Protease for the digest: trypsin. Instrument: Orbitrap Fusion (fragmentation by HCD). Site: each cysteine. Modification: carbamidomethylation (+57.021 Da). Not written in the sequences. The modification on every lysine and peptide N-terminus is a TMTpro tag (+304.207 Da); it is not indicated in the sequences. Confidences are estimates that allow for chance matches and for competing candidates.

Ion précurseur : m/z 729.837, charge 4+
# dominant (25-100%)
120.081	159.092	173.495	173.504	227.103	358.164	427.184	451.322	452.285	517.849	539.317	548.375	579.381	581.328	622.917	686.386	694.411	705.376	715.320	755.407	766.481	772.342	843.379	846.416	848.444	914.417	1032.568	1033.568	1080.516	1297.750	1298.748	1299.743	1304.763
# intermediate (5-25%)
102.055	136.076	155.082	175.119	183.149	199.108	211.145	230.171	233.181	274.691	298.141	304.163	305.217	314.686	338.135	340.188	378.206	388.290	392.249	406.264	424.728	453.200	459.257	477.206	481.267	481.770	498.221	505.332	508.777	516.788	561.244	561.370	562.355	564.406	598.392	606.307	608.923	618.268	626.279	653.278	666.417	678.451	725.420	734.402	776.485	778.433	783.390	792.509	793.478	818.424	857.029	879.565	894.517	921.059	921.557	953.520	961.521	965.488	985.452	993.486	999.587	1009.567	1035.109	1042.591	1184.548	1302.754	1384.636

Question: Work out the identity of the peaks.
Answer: 175.119 = y1 +R | 304.163 = y2 +E | 561.244 = y4 +PC | 618.268 = y5 +G | 715.320 = y6 +P | 358.164 = y6++ | 772.342 = y7 +G | 843.379 = y8 +A | 914.417 = y9 +A | 985.452 = y10 +A | 1184.548 = y12 +AQ | 1384.636 = y14 +AE | 452.285 = b1 +F | 539.317 = b2 +S | 686.386 = b3 +F | 846.416 = b4 +C | 993.486 = b5 +F | 1080.516 = b6 +S | 818.424 = a4 | 965.488 = a5 | 298.141 = int(PEA) | 427.184 = int(EPEA) | 453.200 = int(PEPE) | 498.221 = int(PEAEA) | 626.279 = int(PEAEAQ) | 653.278 = int(PEPEAE) | 102.055 = E immonium | 120.081 = F immonium | 305.217 = tag ion

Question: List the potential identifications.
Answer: FSFCFSPEPEAEAQAAAGPGPCER - very strong, 99%
Probable second peptide in the scan: SINDNIAIFTDVQK, charge 3, m/z 729.42; its peaks: 451.322 = y1 | 505.332 = b2 | 579.381 = y2 | 678.451 = y3 | 734.402 = b4 | 793.478 = y4 | 848.444 = b5 | 1032.568 = b7